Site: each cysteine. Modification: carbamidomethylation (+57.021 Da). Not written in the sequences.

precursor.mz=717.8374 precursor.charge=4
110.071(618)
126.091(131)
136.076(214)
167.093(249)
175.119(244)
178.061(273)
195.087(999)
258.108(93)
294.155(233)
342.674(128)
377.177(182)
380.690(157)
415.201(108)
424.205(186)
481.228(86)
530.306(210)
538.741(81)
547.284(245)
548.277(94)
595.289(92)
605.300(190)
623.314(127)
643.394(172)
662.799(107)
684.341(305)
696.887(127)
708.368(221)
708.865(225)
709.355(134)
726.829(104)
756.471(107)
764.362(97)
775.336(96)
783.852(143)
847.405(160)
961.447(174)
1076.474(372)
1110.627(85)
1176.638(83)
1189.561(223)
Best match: GHVETVHSFTNDQNLLDNYHK(+42.01)SDR
Confidence in the match: confident, 99%
Modifications: acetylation on K21
Formula: C122H182N38O43
Monoisotopic mass: 2867.3223 Da
Mass error: -0.6 ppm
Matched intensity: 77%
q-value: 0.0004
Protein: Glyceraldehyde-3-phosphate dehydrogenase (gap2, Q9FC43)
Observed mass: 2867.320 Da
Order not fixed by the main ion series: G1-H2, E4-V6, F9-D12, N18-Y19, S22-D23
Labelled peaks:
175.119  y1
377.177  y3
547.284  y4
684.341  y5
342.674  y5²⁺
961.447  y7
481.228  y7²⁺
1076.474  y8
538.741  y8²⁺
1189.561  y9
595.289  y9²⁺
195.087  b2
294.155  b3
623.314  b6
380.690  b7²⁺
847.405  b8
424.205  b8²⁺
662.799  b12²⁺
726.829  b13²⁺
783.852  b14²⁺
764.362  y12-NH3²⁺
605.300  b6-H2O
415.201  b8-H2O²⁺
775.336  b14-NH3²⁺
167.093  a2
110.071  immonium H
126.091  immonium K(ac)-NH3
136.076  immonium Y

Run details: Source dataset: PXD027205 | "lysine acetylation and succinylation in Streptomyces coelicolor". The sample derives from Streptomyces coelicolor. Sample conditions: strain: M145; material: mycelium cells; medium: TSB with 50 mM glucose; time: log phase, 2 days. Digestion protease: trypsin. Fragment spectra were generated by HCD and measured on Q Exactive HF-X.